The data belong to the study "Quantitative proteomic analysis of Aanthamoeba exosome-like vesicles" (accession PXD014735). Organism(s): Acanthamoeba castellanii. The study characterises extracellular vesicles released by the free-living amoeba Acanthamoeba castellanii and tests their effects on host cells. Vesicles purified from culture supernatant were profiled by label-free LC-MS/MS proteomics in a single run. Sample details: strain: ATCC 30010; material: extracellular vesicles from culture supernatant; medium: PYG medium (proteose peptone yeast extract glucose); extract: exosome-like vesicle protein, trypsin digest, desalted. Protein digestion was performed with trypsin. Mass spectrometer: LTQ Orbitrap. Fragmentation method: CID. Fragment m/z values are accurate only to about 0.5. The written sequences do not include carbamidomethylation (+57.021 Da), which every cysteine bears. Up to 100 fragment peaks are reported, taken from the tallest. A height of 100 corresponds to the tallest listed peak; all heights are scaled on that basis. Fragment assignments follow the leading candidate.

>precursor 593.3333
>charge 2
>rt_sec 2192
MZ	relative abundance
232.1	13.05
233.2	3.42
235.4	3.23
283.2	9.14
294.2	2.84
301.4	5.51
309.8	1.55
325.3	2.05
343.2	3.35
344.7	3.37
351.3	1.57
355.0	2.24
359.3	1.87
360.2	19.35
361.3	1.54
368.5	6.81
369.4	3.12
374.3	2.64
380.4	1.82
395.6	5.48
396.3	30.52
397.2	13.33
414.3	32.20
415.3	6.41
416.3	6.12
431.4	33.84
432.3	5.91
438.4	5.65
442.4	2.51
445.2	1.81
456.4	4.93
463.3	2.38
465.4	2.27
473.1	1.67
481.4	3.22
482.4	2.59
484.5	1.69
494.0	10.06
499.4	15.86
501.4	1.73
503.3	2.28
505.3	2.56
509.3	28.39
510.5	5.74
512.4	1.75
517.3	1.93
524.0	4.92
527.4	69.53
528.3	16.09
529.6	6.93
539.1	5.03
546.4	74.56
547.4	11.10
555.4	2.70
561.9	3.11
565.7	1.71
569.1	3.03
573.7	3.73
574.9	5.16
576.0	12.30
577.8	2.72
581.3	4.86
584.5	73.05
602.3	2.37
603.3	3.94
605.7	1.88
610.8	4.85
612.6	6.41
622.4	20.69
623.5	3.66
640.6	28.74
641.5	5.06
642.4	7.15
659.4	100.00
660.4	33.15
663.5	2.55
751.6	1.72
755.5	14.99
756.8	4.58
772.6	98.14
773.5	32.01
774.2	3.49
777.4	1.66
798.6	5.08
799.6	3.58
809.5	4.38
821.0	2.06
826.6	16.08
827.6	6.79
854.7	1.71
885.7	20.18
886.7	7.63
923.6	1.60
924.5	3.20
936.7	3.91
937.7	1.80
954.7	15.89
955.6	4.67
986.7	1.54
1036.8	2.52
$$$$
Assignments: 232.1 is y_2; 360.2 is y_3; 431.4 is y_4; 546.4 is y_5; 659.4 is y_6; 772.6 is y_7; 885.7 is y_8; 494.0 is y_9^2+; 301.4 is b_4; 414.3 is b_5; 527.4 is b_6; 640.6 is b_7; 755.5 is b_8; 826.6 is b_9; 954.7 is b_10; 642.4 is y_6-NH3; 283.2 is b_4-H2O; 396.3 is b_5-H2O; 509.3 is b_6-H2O; 622.4 is b_7-H2O; 936.7 is b_10-H2O; 584.5 is precursor-H2O^2+; 361.3 is y_3 isotope; 415.3 is b_5 isotope; 432.3 is y_4 isotope; 510.5 is b_6-H2O isotope; 547.4 is y_5 isotope; 623.5 is b_7-H2O isotope; 660.4 is y_6 isotope; 773.5 is y_7 isotope; 827.6 is b_9 isotope; 886.7 is y_8 isotope; 937.7 is b_10-H2O isotope; 955.6 is b_10 isotope
Best candidate: AGATLIIDAQGR
Match confidence: firm, 99%
Modified residues: none
Elemental formula: C50H88N16O17
Monoisotopic mass: 1184.6513 Da
Source protein: Amidohydrolase domain containing protein (ACA1_165810, L8HGR3)
Species: Acanthamoeba castellanii
Precursor neutral mass: 1184.652 Da